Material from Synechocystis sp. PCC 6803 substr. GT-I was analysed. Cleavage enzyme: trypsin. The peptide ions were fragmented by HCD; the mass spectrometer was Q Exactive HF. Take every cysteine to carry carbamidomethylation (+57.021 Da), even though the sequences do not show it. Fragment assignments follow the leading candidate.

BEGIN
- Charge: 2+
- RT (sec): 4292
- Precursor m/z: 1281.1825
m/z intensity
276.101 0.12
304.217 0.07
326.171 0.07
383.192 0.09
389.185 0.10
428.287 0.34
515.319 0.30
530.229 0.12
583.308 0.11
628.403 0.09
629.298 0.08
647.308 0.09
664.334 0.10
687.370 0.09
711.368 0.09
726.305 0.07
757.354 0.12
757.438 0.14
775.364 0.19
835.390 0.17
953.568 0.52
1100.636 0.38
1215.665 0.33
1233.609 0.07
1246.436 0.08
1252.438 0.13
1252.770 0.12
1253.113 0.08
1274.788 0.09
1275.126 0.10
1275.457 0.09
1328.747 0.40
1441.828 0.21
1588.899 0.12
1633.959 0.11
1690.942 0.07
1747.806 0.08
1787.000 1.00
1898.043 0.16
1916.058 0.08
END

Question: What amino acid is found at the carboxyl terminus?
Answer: Residue: lysine (K).

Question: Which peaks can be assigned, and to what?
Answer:
mz,ion
428.29,y4
515.32,y5 +S
628.40,y6 +I
953.57,y9 +PVE
1100.64,y10 +F
1215.67,y11 +D
1328.75,y12 +I
1441.83,y13 +I
1588.90,y14 +F
1787.00,y16 +PT
647.31,b6
775.36,b7 +Q
1233.61,b11
1898.04,y17-NH3
583.31,b6-CH4SO
629.30,b6-H2O
711.37,b7-CH4SO
757.35,b7-H2O
276.10,M[Oxidation]Q internal
326.17,PVE internal
389.19,LM[Oxidation]Q internal
687.37,PTFIID internal

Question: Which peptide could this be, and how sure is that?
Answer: VEGTLM[Oxidation]QPTFIIDFPVEISPLAK (confidence 99%)